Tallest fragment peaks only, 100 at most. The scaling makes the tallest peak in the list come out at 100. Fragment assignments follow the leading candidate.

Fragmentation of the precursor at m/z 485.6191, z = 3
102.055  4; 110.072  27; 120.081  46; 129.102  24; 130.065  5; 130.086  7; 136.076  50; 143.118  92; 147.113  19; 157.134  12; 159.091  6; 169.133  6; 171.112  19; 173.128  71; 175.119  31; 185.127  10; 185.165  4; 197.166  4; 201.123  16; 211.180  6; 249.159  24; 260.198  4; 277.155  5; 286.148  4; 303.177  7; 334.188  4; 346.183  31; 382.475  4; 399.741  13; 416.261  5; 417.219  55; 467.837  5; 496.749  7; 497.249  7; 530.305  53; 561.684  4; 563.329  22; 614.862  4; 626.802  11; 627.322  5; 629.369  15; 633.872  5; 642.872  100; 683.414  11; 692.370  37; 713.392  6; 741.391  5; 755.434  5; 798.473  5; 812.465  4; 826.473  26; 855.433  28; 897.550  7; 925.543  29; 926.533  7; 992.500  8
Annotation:
102.055 → immonium E
143.118 → a2
157.134 → internal LA-CO
171.112 → b2
175.119 → y1
185.127 → internal LA
286.148 → internal RE
346.183 → y3
417.219 → y4
530.305 → y5
629.369 → y6
633.872 → y12-H2O++
642.872 → y12++
713.392 → b7
826.473 → b8
897.550 → a9
925.543 → b9
Leading candidate: GLGSLRELVLAGNR - almost certain
Mods: none
Precursor mass error: -0.7 ppm
Protein's organism: Homo sapiens
Precursor neutral mass: 1453.835 Da
Residues the ladder does not order: G1-L2, G3-E7, G12-N13
Probable second peptide in the scan: SLM[Oxidation]LHYEFLQR (3+), giving b2 201.123, y2 303.177, y3 416.261, y4 563.329, y5 692.370, y6 855.433

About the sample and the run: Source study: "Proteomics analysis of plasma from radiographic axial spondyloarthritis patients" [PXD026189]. The material is from Homo sapiens. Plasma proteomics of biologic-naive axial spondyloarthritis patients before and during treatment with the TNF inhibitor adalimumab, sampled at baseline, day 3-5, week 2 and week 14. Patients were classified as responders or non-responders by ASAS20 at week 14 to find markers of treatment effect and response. Conditions of this sample: material: depleted plasma; time: baseline; treatment: none (pre-treatment); clinical group: axial spondyloarthritis, responder. Proteins were digested with trypsin. Run on Q Exactive HF.